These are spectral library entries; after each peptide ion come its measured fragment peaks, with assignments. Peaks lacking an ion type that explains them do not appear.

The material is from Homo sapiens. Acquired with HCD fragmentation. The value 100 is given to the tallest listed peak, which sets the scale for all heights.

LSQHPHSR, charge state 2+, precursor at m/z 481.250
110.073  19 [H immonium]
173.130  3 [a2]
175.120  6 [y1]
183.114  2 [b2-H2O]
201.125  4 [b2]
216.099  2 [internal SQ]
235.121  7 [internal HP]
238.132  1 [internal QH-CO]
248.637  3 [y4++]
262.153  7 [y2]
266.127  1 [internal QH]
308.162  3 [y5-H2O++]
311.174  3 [b3-H2O]
317.167  11 [y5++]
329.184  1 [b3]
335.149  4 [internal SQH-H2O]
353.160  4 [internal SQH]
372.191  6 [y6-H2O++]
372.685  9 [y6-NH3++]
381.199  2 [y6++]
382.189  2 [y3-NH3]
399.214  7 [y3]
415.707  2 [y7-H2O++]
424.713  15 [y7++]
438.249  13 [a4]
448.235  2 [b4-H2O]
466.245  8 [b4]
472.250  6 [precursor-H2O++]
478.258  3 [y4-H2O]
479.241  5 [y4-NH3]
496.267  100 [y4]
615.315  3 [y5-H2O]
633.327  24 [y5]
744.361  2 [y6-NH3]
761.385  7 [y6]
831.390  1 [y7-NH3]
848.417  6 [y7]
Confidence: 90%